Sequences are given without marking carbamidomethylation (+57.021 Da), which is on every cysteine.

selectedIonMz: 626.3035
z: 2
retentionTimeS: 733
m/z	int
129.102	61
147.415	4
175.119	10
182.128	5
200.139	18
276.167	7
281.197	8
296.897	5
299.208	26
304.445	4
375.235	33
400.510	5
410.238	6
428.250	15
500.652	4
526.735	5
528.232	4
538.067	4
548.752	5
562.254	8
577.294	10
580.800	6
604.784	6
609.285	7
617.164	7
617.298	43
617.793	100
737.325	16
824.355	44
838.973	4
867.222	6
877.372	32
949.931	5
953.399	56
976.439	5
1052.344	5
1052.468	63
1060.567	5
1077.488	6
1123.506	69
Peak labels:
| m/z | ion |
|---|---|
| 175.119 | y1 |
| 276.167 | y2 |
| 375.235 | y3 |
| 577.294 | y5 |
| 737.325 | y6 |
| 824.355 | y7 |
| 953.399 | y8 |
| 1052.468 | y9 |
| 526.735 | y9++ |
| 1123.506 | y10 |
| 562.254 | y10++ |
| 200.139 | b2 |
| 299.208 | b3 |
| 428.250 | b4 |
| 877.372 | b8 |
| 976.439 | b9 |
| 1077.488 | b10 |
| 182.128 | b2-H2O |
| 281.197 | b3-H2O |
| 410.238 | b4-H2O |
| 617.298 | prec-H2O++ |
| 617.793 | prec-NH3++ |
Putative peptide: KAVESCSDVTR
Estimated probability: 99%
Modified residues: only the fixed ones
Chemical formula: C49H86N16O20S
Calculated mass: 1250.5925 Da
Precursor mass error: -0.0 ppm
Share of listed intensity explained: 80%
Backbone bonds with an ion: 9 of 10
Measured neutral mass: 1250.592 Da
Order not fixed by the main ion series: S7-D8

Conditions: Recorded for this sample: run type: standard. Peptide fragmentation: HCD. The peptides are synthetic standards.